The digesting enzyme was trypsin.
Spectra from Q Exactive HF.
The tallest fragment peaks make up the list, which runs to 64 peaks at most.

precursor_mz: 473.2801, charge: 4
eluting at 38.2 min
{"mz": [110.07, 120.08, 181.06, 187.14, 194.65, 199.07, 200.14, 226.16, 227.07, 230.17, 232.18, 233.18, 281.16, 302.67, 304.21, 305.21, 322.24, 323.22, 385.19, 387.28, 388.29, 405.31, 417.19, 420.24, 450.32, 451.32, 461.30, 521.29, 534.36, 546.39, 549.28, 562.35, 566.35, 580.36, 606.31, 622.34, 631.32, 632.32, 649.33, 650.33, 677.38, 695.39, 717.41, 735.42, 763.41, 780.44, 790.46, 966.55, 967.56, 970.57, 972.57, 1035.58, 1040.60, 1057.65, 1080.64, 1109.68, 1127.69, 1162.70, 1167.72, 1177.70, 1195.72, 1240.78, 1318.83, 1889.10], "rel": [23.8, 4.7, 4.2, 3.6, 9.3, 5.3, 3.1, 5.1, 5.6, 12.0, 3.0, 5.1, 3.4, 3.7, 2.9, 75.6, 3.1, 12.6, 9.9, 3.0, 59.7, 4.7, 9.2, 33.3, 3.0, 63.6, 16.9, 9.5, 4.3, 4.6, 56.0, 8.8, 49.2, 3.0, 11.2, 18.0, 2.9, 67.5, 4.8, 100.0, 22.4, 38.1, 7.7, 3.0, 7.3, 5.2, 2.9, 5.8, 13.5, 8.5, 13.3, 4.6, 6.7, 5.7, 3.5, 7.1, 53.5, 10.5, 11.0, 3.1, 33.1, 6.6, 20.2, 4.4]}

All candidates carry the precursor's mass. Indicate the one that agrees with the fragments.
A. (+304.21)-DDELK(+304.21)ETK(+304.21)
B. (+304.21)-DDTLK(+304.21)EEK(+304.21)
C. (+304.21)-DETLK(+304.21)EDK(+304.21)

The answer is C, (+304.21)-DETLK(+304.21)EDK(+304.21). Matched b and y ions per candidate: 3 for A, 4 for B and 11 for C.

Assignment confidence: secure, 99%
Peak assignments: 650.33 (b3) | 305.21 (intact tag) | 632.32 (b3-H2O) | 451.32 (y1) | 549.28 (b2) | 1127.69 (y4) | 566.35 (y2) | 695.39 (y3) | 420.24 (b1) | 1195.72 (b5) | 677.38 (y3-H2O) | 622.34 (a3) | 1167.72 (a5) | 521.29 (a2) | 562.35 (int(K(+304.21)E)) | 763.41 (b4) | 1109.68 (y4-H2O) | 1240.78 (y5) | 226.16 (y1 2+) | 546.39 (int(LK(+304.21))) | 534.36 (int(K(+304.21)E-CO)) | 1177.70 (b5-H2O) | 735.42 (a4) | 790.46 (int(LK(+304.21)ED))